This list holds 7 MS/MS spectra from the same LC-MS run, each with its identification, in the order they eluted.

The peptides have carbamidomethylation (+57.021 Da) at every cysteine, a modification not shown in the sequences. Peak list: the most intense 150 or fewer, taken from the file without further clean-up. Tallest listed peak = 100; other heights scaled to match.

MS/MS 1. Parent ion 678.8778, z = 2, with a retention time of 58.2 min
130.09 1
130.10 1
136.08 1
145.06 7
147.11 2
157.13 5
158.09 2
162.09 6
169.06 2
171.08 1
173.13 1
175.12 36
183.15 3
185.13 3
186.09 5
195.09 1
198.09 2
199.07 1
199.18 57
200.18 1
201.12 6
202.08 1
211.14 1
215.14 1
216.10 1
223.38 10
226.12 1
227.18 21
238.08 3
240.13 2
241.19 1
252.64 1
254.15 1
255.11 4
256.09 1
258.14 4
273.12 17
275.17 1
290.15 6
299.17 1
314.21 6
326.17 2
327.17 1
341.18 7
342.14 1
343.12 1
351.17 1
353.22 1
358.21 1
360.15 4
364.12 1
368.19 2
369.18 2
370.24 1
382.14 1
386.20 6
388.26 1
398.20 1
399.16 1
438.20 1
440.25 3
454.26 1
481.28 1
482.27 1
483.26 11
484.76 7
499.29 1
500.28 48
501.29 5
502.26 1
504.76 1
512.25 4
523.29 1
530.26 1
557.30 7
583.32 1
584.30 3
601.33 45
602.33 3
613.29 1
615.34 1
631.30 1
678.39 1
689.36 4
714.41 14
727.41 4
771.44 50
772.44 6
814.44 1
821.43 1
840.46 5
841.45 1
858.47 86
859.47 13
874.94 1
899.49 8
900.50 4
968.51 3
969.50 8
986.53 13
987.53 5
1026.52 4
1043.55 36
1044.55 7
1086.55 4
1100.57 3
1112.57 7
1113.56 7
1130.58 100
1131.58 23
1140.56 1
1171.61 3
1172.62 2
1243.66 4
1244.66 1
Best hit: LLSGQSGITPIDR
Match confidence: 99%
Calculated monoisotopic mass: 1355.7409 Da; Precursor mass error: +0.1 ppm; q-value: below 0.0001; Neutral mass: 1355.741 Da
Assignments: 145.06 is int SG, 158.09 is y1-NH3, 173.13 is int LS-CO, 175.12 is y1, 183.15 is int PI-CO, 186.09 is int GQ, 198.09 is int QS-H2O, 199.18 is a2, 200.18 is a2 isotope, 201.12 is int LS, 211.14 is int PI, 215.14 is int IT, 216.10 is int QS, 227.18 is b2, 240.13 is int LSG-H2O, 258.14 is int LSG, 273.12 is y2-NH3, 290.15 is y2, 314.21 is b3, 326.17 is int PID, 353.22 is b4-H2O, 360.15 is int SGQS, 386.20 is y3-NH3, 481.28 is b5-H2O, 482.27 is y4-H2O, 483.26 is y4-NH3, 484.76 is y9-H2O 2+, 499.29 is b5, 500.28 is y4, 501.29 is y4 isotope, 583.32 is y5-H2O, 584.30 is y5-NH3, 601.33 is y5, 602.33 is y5 isotope, 714.41 is y6, 771.44 is y7, 772.44 is y7 isotope, 841.45 is y8-NH3, 858.47 is y8, 859.47 is y8 isotope, 968.51 is y9-H2O, 969.50 is y9-NH3, 986.53 is y9, 987.53 is y9 isotope, 1026.52 is y10-NH3, 1043.55 is y10, 1044.55 is y10 isotope, 1112.57 is y11-H2O, 1113.56 is y11-NH3, 1130.58 is y11, 1131.58 is y11 isotope, 1243.66 is y12, 1244.66 is y12 isotope

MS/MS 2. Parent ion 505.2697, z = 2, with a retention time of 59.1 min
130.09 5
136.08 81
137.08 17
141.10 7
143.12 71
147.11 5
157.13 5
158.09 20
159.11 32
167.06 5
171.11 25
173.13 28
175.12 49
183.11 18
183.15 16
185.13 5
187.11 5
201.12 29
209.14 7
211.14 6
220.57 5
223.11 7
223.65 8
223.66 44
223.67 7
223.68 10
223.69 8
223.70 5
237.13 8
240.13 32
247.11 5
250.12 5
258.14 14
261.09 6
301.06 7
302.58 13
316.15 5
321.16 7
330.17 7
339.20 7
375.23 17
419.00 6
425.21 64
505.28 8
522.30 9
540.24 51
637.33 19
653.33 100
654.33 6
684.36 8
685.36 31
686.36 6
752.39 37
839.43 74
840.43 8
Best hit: GLSVIDSYR
Match confidence: 99%
Calculated monoisotopic mass: 1008.5240 Da; Precursor mass error: +0.8 ppm; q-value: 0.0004; Neutral mass: 1008.525 Da
Assignments: 136.08 is Imm-Y, 137.08 is Imm-Y isotope, 143.12 is a2, 158.09 is y1-NH3, 159.11 is int SV-CO, 171.11 is b2, 173.13 is int LS-CO, 175.12 is y1, 183.11 is int LS-H2O, 187.11 is int SV, 201.12 is int LS, 240.13 is b3-H2O, 258.14 is b3, 316.15 is int IDS, 321.16 is y2-NH3, 339.20 is b4-H2O, 425.21 is y3, 540.24 is y4, 653.33 is y5, 654.33 is y5 isotope, 752.39 is y6, 839.43 is y7, 840.43 is y7 isotope

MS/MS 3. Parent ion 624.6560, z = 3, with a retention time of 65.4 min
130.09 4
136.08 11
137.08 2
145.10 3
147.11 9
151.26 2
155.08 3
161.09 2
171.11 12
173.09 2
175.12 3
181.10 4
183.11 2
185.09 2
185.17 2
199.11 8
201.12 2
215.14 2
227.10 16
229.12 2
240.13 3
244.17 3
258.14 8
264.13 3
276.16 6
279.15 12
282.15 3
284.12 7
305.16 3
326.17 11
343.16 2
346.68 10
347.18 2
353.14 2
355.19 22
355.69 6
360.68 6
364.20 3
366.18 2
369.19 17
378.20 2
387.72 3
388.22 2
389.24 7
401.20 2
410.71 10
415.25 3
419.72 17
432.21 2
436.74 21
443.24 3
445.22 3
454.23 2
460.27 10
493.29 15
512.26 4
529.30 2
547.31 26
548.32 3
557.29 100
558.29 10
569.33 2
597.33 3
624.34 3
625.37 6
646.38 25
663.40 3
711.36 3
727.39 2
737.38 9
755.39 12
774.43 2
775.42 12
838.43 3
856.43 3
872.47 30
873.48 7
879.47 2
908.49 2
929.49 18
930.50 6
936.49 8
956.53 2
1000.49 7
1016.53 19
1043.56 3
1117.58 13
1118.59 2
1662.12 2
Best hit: (ac)-MRINPTTSGPEVSALEK
Match confidence: 99%
Calculated monoisotopic mass: 1870.9459 Da; Precursor mass error: +0.2 ppm; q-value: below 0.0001; Neutral mass: 1870.946 Da
Assignments: 130.09 is y1-NH3, 147.11 is y1, 155.08 is int GP, 171.11 is int PT-CO, 181.10 is int PT-H2O, 199.11 is int PT, 201.12 is int EV-CO, 227.10 is int PE, 229.12 is int EV, 258.14 is y2-H2O, 276.16 is y2, 279.15 is b4 2+, 284.12 is int GPE, 326.17 is int PEV, 343.16 is int TSGP, 369.19 is b6-H2O 2+, 378.20 is b6 2+, 389.24 is y3, 401.20 is int SALE, 415.25 is a3, 419.72 is b7-H2O 2+, 436.74 is y8 2+, 443.24 is b3, 460.27 is y4, 529.30 is y5-H2O, 547.31 is y5, 548.32 is y5 isotope, 557.29 is b4, 558.29 is b4 isotope, 597.33 is int PEVSAL, 646.38 is y6, 727.39 is a6, 737.38 is b6-H2O, 755.39 is b6, 775.42 is y7, 838.43 is b7-H2O, 856.43 is b7, 872.47 is y8, 873.48 is y8 isotope, 929.49 is y9, 930.50 is y9 isotope, 1000.49 is b9, 1016.53 is y10, 1117.58 is y11, 1118.59 is y11 isotope

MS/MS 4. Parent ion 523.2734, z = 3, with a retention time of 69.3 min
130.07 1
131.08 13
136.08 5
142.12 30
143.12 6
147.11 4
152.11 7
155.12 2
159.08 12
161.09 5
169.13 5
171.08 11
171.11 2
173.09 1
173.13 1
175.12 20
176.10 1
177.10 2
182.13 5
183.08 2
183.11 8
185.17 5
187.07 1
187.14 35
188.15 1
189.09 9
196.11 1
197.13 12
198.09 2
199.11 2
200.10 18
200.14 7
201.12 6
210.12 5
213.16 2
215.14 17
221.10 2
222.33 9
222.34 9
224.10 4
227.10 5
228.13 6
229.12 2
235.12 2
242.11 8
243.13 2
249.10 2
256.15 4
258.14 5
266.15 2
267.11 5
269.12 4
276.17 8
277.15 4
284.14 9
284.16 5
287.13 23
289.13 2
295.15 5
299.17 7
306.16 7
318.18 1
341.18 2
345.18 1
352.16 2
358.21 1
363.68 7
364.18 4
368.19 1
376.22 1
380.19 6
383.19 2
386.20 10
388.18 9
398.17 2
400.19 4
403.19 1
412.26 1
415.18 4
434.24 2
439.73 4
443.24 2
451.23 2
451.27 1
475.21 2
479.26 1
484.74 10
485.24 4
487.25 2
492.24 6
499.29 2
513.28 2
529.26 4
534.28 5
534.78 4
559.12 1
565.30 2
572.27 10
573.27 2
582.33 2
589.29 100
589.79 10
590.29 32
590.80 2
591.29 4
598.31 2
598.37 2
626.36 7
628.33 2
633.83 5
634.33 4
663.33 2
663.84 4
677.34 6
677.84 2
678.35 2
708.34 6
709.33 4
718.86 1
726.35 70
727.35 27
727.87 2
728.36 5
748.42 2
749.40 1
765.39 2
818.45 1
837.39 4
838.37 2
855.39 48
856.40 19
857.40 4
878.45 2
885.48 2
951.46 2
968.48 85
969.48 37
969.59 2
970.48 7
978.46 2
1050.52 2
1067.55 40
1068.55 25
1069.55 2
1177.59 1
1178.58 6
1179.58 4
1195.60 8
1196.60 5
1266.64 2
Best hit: ITSAQVLEHPWMR
Match confidence: 99%
Calculated monoisotopic mass: 1566.7977 Da; Precursor mass error: +0.4 ppm; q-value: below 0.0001; Neutral mass: 1566.798 Da
Assignments: 131.08 is int SA-CO, 159.08 is int SA, 161.09 is int TS-CO, 171.08 is int TS-H2O, 175.12 is y1, 185.17 is int VL-CO, 187.14 is a2, 188.15 is a2 isotope, 189.09 is int TS, 197.13 is b2-H2O, 200.10 is int AQ, 200.14 is int QV-CO, 213.16 is int VL, 215.14 is b2, 228.13 is int QV, 235.12 is int HP, 243.13 is int LE, 249.10 is int EH-H2O, 256.15 is int PW-CO, 267.11 is int EH, 269.12 is int SAQ-H2O, 284.14 is int PW, 284.16 is b3-H2O, 287.13 is int SAQ, 289.13 is y2-NH3, 295.15 is y4 2+, 299.17 is int AQV, 306.16 is y2, 363.68 is y5 2+, 364.18 is y5 2+ isotope, 380.19 is int LEH, 386.20 is int SAQV, 388.18 is int TSAQ, 412.26 is int AQVL, 415.18 is int PWM, 475.21 is y3-NH3, 479.26 is int VLEH, 484.74 is y7 2+, 485.24 is y7 2+ isotope, 492.24 is y3, 534.28 is y8 2+, 534.78 is y8 2+ isotope, 572.27 is y4-NH3, 573.27 is y4-NH3 isotope, 582.33 is b6-H2O, 589.29 is y4, 590.29 is y4 isotope, 591.29 is y4 2nd isotope, 598.31 is y9 2+, 633.83 is y10 2+, 634.33 is y10 2+ isotope, 677.34 is y11 2+, 677.84 is y11 2+ isotope, 709.33 is y5-NH3, 718.86 is y12-H2O 2+, 726.35 is y5, 727.35 is y5 isotope, 727.87 is y12 2+, 728.36 is y5 2nd isotope, 837.39 is y6-H2O, 838.37 is y6-NH3, 855.39 is y6, 856.40 is y6 isotope, 857.40 is y6 2nd isotope, 951.46 is y7-NH3, 968.48 is y7, 969.48 is y7 isotope, 970.48 is y7 2nd isotope, 1050.52 is y8-NH3, 1067.55 is y8, 1068.55 is y8 isotope, 1069.55 is y8 2nd isotope, 1177.59 is y9-H2O, 1178.58 is y9-NH3, 1179.58 is y9-NH3 isotope, 1195.60 is y9, 1196.60 is y9 isotope, 1266.64 is y10

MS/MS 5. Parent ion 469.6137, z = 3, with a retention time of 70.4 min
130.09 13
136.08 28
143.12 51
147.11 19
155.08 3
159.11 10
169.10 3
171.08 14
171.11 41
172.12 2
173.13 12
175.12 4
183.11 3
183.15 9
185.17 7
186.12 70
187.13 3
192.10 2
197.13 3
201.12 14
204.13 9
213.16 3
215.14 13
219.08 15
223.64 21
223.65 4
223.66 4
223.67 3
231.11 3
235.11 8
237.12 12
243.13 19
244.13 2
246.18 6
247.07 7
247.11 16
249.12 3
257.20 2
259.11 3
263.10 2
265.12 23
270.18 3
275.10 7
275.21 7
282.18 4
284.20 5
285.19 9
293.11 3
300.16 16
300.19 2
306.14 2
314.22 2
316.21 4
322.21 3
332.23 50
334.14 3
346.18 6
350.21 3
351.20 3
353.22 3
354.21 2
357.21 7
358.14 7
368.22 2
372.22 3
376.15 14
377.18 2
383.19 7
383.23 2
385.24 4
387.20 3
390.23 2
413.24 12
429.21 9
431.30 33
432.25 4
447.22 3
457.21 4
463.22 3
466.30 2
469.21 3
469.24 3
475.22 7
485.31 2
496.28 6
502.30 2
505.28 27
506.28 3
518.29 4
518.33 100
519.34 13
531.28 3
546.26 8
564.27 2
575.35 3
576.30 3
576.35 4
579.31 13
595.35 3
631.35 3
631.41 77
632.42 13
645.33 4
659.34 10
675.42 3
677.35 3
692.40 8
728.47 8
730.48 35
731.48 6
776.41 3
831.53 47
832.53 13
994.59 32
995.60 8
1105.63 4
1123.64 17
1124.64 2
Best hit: LGLEYTVISVGKK
Match confidence: 99%
Calculated monoisotopic mass: 1405.8181 Da; Precursor mass error: +0.9 ppm; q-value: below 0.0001; Neutral mass: 1405.819 Da
Assignments: 130.09 is y1-NH3, 136.08 is Imm-Y, 143.12 is a2, 147.11 is y1, 171.11 is b2, 172.12 is b2 isotope, 173.13 is int TV-CO, 183.11 is int TV-H2O, 185.17 is int VI-CO, 186.12 is int GK, 187.13 is int GK isotope, 201.12 is int TV, 213.16 is int VI, 215.14 is int LE-CO, 237.12 is int YT-CO, 243.13 is int LE, 244.13 is int SVG, 247.11 is int YT-H2O, 257.20 is y2-H2O, 265.12 is int YT, 275.10 is int EY-H2O, 275.21 is y2, 282.18 is int VIS-H2O, 284.20 is b3, 285.19 is int VGK, 293.11 is int EY, 300.16 is int GLE, 300.19 is int VIS, 314.22 is y3-H2O, 316.21 is y6 2+, 332.23 is y3, 357.21 is int ISVG, 372.22 is int SVGK, 385.24 is a4, 413.24 is b4, 431.30 is y4, 463.22 is int GLEY, 518.33 is y5, 519.34 is y5 isotope, 576.30 is b5, 631.41 is y6, 632.42 is y6 isotope, 659.34 is b6-H2O, 677.35 is b6, 730.48 is y7, 731.48 is y7 isotope, 776.41 is b7, 831.53 is y8, 832.53 is y8 isotope, 994.59 is y9, 995.60 is y9 isotope, 1105.63 is y10-H2O, 1123.64 is y10, 1124.64 is y10 isotope

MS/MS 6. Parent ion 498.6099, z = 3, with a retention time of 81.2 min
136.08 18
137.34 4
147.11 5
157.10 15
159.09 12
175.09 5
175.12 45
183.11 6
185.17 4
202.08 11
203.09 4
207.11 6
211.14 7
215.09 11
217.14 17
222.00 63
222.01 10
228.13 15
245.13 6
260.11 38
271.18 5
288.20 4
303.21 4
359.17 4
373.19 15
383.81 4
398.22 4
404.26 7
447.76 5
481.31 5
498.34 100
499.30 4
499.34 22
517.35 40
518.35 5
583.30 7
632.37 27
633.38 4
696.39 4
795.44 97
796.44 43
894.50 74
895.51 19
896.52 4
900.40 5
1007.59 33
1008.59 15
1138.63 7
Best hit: GAVGAMLVYDITKR
Match confidence: 99%
Calculated monoisotopic mass: 1492.8072 Da; Precursor mass error: +0.5 ppm; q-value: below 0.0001; Neutral mass: 1492.808 Da
Assignments: 136.08 is Imm-Y, 157.10 is int VG, 175.09 is int AM-CO, 175.12 is y1, 203.09 is int AM, 217.14 is int ML-CO, 228.13 is b3, 245.13 is int ML, 260.11 is int GAM, 303.21 is y2, 359.17 is int VGAM, 373.19 is int GAML, 398.22 is y6 2+, 404.26 is y3, 447.76 is y7 2+, 499.34 is y4-H2O, 517.35 is y4, 518.35 is y4 isotope, 632.37 is y5, 633.38 is y5 isotope, 795.44 is y6, 796.44 is y6 isotope, 894.50 is y7, 895.51 is y7 isotope, 896.52 is y7 2nd isotope, 1007.59 is y8, 1008.59 is y8 isotope, 1138.63 is y9

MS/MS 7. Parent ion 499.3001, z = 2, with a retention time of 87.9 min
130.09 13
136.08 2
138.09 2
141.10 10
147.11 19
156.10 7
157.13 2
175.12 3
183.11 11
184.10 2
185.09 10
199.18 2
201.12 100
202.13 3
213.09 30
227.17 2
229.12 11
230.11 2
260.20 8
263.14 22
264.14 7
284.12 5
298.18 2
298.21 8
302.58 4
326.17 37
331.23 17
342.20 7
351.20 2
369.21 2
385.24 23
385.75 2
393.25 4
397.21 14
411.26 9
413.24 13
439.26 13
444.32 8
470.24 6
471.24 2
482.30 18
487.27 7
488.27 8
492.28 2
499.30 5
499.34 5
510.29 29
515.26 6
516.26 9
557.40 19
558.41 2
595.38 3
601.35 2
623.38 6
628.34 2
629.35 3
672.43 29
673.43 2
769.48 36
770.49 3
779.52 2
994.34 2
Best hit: DLPDLIAIK
Match confidence: 99%
Calculated monoisotopic mass: 996.5855 Da; Precursor mass error: +0.1 ppm; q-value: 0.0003; Neutral mass: 996.586 Da
Assignments: 130.09 is y1-NH3, 147.11 is y1, 185.09 is int PD-CO, 199.18 is int LI-CO, 201.12 is a2, 202.13 is a2 isotope, 213.09 is int PD, 227.17 is int LI, 229.12 is b2, 260.20 is y2, 298.18 is a3, 298.21 is int LIA, 326.17 is b3, 331.23 is y3, 342.20 is int DLI, 385.24 is y7 2+, 385.75 is y7 2+ isotope, 413.24 is int DLIA, 439.26 is int LPDL, 444.32 is y4, 499.30 is prec 2+, 510.29 is int PDLIA, 557.40 is y5, 558.41 is y5 isotope, 623.38 is int PDLIAI, 672.43 is y6, 673.43 is y6 isotope, 769.48 is y7, 770.49 is y7 isotope

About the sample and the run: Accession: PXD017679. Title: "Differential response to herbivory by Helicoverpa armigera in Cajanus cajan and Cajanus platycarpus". Taxon: Cajanus cajan. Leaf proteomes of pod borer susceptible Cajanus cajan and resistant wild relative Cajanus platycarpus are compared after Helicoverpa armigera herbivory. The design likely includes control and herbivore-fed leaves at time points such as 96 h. Conditions of this sample: material: leaf. Digestion protease: trypsin. Instrument used: Q Exactive HF.